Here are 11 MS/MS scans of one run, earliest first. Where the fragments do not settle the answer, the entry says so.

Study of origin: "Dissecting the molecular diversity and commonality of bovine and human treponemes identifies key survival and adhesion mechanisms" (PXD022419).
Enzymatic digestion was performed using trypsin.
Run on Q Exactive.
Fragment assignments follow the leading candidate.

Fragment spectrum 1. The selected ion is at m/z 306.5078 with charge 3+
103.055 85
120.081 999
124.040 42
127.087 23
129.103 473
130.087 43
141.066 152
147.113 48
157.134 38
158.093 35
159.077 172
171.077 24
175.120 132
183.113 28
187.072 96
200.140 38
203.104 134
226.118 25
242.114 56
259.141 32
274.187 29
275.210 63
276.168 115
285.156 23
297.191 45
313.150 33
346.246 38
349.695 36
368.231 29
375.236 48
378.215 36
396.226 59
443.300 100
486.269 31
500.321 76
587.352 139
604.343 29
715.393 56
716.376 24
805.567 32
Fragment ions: {"175.120": "y1", "276.168": "y2", "375.236": "y3", "187.072": "b2", "158.093": "y1-NH3", "259.141": "y2-NH3", "486.269": "y4-H2O", "396.226": "b4-H2O", "159.077": "a2"}
Likeliest peptide: EGKVEVTR
Confidence in the match: 0.80

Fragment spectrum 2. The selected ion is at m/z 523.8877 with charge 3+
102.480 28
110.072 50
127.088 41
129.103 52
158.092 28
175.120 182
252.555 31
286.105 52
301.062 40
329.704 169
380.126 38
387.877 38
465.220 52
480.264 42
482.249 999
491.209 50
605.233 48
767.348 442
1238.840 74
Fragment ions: nothing assigned
Likeliest peptide: not identified

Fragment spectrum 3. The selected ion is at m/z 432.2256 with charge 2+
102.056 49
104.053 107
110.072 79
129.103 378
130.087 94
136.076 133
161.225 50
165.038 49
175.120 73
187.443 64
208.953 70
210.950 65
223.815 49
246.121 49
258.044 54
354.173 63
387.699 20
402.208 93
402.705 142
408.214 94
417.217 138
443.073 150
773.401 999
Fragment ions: nothing assigned
Likeliest peptide: none found

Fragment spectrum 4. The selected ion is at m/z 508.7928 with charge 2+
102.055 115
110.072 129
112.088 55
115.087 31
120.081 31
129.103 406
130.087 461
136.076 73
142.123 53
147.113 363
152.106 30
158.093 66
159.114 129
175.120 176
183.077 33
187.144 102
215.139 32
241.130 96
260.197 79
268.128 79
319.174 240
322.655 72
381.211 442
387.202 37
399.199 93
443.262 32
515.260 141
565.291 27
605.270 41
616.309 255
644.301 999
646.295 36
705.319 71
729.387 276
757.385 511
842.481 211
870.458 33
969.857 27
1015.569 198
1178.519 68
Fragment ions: {"147.113": "y1", "260.197": "y2", "387.202": "b3", "515.260": "b4", "644.301": "b5", "322.655": "b5++", "757.385": "b6", "870.458": "b7", "129.103": "y1-H2O", "130.087": "y1-NH3", "241.130": "b2-NH3", "616.309": "a5", "729.387": "a6", "842.481": "a7", "102.055": "imm. E", "112.088": "imm. R-NH3"}
Likeliest peptide: TREQELIK
Confidence in the match: 0.75

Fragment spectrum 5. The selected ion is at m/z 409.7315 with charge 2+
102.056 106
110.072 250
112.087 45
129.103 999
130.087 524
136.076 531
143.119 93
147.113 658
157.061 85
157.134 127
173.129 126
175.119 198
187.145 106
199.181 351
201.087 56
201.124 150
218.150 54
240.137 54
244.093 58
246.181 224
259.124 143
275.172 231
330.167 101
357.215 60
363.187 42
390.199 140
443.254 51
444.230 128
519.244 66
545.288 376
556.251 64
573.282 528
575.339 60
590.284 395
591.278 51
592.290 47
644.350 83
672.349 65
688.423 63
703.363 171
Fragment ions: nothing assigned
Likeliest peptide: no peptide assigned

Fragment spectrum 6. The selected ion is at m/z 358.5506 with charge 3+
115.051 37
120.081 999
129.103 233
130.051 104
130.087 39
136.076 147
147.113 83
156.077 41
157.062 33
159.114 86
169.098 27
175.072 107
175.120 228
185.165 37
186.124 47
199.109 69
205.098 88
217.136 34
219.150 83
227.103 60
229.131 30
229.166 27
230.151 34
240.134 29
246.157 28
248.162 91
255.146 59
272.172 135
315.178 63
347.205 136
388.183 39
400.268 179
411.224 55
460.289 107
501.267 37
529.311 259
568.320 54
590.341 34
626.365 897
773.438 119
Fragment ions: {"175.120": "y1", "246.157": "y2", "347.205": "y3", "460.289": "y4", "186.124": "b2", "388.183": "b4", "501.267": "b5", "229.131": "y2-NH3", "169.098": "b2-NH3", "255.146": "b3-H2O"}
Likeliest peptide: GKSDILITAR
Confidence in the match: 0.90
Calculated monoisotopic mass: 1072.6241 Da

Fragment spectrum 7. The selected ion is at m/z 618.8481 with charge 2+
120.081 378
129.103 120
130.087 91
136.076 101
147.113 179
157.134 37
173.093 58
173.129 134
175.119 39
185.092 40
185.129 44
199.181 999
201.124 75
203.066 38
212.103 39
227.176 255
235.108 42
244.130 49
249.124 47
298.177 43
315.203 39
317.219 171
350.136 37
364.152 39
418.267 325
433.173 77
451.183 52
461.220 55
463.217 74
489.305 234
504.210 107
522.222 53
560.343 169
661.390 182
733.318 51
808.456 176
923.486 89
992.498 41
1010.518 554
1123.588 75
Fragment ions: {"147.113": "y1", "808.456": "y7", "923.486": "y8", "1010.518": "y9", "227.176": "b2", "129.103": "y1-H2O", "130.087": "y1-NH3", "201.124": "y2-NH3", "992.498": "y9-H2O", "199.181": "a2", "203.066": "internal-SD", "235.108": "internal-YA", "350.136": "internal-DYA", "136.076": "imm. Y"}
Likeliest peptide: ILSDYAVKEAK
Confidence in the match: 0.95
Calculated monoisotopic mass: 1235.6762 Da

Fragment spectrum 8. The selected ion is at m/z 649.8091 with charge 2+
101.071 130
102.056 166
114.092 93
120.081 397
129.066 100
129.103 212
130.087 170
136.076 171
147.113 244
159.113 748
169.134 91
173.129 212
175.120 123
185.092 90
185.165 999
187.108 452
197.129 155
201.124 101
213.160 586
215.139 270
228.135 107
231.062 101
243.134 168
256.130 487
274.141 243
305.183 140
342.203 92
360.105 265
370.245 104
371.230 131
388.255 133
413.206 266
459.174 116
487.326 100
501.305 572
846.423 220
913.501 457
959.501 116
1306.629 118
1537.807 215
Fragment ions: nothing assigned
Likeliest peptide: no reliable match

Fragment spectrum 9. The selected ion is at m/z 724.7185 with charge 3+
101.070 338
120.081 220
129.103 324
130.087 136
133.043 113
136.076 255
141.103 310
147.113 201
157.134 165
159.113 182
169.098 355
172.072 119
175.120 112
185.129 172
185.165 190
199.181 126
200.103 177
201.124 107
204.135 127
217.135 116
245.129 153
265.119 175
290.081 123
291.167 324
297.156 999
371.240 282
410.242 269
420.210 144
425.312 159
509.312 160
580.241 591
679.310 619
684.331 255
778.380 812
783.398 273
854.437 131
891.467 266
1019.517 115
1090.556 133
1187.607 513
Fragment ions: nothing assigned
Likeliest peptide: unidentified

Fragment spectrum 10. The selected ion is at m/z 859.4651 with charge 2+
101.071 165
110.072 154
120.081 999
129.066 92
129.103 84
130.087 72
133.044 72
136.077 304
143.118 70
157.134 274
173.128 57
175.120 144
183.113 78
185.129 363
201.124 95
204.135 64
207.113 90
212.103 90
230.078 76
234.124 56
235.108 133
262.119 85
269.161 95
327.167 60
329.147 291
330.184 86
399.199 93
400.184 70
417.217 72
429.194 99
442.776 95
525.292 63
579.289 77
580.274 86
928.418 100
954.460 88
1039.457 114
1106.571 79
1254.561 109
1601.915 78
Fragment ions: nothing assigned
Likeliest peptide: none found

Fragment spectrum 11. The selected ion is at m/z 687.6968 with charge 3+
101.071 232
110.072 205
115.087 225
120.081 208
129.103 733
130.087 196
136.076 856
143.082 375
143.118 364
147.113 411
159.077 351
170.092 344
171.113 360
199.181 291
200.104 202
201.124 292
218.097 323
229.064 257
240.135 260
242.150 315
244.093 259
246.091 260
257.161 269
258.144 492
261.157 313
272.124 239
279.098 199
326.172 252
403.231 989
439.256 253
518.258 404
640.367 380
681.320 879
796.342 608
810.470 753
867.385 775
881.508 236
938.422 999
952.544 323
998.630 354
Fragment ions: nothing assigned
Likeliest peptide: no peptide assigned